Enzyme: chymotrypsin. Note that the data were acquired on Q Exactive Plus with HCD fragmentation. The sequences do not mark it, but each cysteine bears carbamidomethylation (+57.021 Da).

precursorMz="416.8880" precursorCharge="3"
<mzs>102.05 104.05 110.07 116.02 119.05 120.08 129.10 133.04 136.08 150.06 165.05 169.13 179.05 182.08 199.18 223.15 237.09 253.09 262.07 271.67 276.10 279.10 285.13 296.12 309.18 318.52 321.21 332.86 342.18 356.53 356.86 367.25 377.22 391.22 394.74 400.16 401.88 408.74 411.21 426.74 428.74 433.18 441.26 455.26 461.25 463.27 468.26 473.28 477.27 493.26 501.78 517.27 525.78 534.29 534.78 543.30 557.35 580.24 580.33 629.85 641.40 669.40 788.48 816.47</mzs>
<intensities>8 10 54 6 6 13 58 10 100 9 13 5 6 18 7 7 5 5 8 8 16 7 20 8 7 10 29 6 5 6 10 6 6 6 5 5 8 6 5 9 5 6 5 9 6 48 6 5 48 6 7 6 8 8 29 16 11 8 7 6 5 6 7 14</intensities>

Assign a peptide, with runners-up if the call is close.
1. SKRTPVFHNY, probability 99%

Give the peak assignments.
immonium H at 110.07, immonium F at 120.08, immonium Y at 136.08, y1 at 182.08, y2-17 at 279.10, y2 at 296.12, b7^2 at 408.74, p-17^3 at 411.21, y3 at 433.18, b8-18^2 at 468.26, b4 at 473.28, b8^2 at 477.27, y8^2 at 517.27, b9-17^2 at 525.78, b9^2 at 534.29, b6 at 669.40, a7 at 788.48, b7 at 816.47

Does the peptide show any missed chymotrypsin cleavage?
1 left uncut: after F7.